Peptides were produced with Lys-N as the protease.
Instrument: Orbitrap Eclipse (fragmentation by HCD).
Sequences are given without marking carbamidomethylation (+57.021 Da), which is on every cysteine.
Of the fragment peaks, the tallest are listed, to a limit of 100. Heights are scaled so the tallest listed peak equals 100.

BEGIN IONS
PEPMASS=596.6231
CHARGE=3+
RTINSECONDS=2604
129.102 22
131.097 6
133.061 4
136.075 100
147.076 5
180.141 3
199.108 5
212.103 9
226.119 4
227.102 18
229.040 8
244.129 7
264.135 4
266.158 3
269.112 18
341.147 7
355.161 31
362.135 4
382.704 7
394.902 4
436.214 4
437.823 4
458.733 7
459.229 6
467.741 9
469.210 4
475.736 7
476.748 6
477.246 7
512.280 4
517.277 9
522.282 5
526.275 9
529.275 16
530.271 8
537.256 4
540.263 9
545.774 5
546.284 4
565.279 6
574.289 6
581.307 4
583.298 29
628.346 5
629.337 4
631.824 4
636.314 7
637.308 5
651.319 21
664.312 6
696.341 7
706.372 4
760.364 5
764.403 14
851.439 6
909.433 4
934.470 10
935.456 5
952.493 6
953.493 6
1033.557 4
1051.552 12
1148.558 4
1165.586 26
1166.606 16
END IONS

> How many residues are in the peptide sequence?
Its length is 17 residues.

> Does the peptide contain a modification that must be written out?
The answer is no.

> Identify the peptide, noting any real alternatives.
KHGAGAEISTVNPEQYS
Confidence: 0.99

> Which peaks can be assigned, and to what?
mz,ion
136.075,imm Y
199.108,internal PE-28
212.103,internal NP
227.102,internal PE
266.158,b_2
269.112,y_2
341.147,internal NPE
355.161,internal PEQ
382.704,b_8(2+)
467.741,b_10-18(2+)
476.748,b_10(2+)
477.246,b_10(2+)+i
517.277,b_11-18(2+)
522.282,b_6
526.275,b_11(2+)
574.289,b_12-18(2+)
583.298,b_12(2+)
631.824,b_13(2+)
651.319,b_7
696.341,b_14(2+)
760.364,b_15(2+)
764.403,b_8
851.439,b_9
934.470,b_10-18
935.456,b_10-17
952.493,b_10
953.493,b_10+i
1033.557,b_11-18
1051.552,b_11
1148.558,b_12-17
1165.586,b_12

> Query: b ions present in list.
b2, b6, b7, b8, b9, b10, b11, b12, b13, b14 and b15.

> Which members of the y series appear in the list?
y2.